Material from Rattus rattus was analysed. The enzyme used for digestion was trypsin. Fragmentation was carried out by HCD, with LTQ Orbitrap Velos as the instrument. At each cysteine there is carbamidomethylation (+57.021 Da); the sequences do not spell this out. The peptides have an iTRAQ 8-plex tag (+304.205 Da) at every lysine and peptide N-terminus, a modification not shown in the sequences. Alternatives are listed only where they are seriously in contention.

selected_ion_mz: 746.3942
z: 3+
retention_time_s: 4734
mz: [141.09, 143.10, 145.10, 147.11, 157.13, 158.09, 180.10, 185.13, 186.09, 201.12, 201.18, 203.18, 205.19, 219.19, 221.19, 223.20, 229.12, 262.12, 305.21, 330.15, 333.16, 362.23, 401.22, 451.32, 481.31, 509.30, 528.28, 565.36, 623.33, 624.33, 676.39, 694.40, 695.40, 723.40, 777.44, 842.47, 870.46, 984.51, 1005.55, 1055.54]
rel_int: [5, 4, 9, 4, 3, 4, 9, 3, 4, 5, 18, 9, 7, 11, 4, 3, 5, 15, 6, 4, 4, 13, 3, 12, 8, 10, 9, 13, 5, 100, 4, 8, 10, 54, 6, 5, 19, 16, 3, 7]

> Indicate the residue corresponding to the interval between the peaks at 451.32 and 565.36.
Gap of 114.04 observed, consistent with residue mass 114.04 for asparagine (N).

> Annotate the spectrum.
451.32 y1, 565.36 y2, 694.40 y3, 362.23 b1, 509.30 b2, 624.33 b3, 723.40 b4, 870.46 b5, 984.51 b6, 1055.54 b7, 676.39 y3-H2O, 777.44 y4-CH4SO, 1005.55 y6-CH4SO, 481.31 a2, 695.40 a4, 842.47 a5, 157.13 int AL-CO, 158.09 int NA-CO, 185.13 int AL, 186.09 int NA, 201.12 int LD-CO, 229.12 int LD, 262.12 int FN, 333.16 int FNA, 305.21 whole tag

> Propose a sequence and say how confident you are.
* GFDVFNALDLM[Oxidation]ENK [secure]

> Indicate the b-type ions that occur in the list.
b1, b2, b3, b4, b5, b6 and b7.

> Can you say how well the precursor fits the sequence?
The m/z should be 746.3959 in theory, so the error is -2.3 ppm.

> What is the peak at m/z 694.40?
The ion y3 accounts for m/z 694.40: the last 3 residues (ENK), charge 1+.

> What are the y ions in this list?
y1, y2 and y3.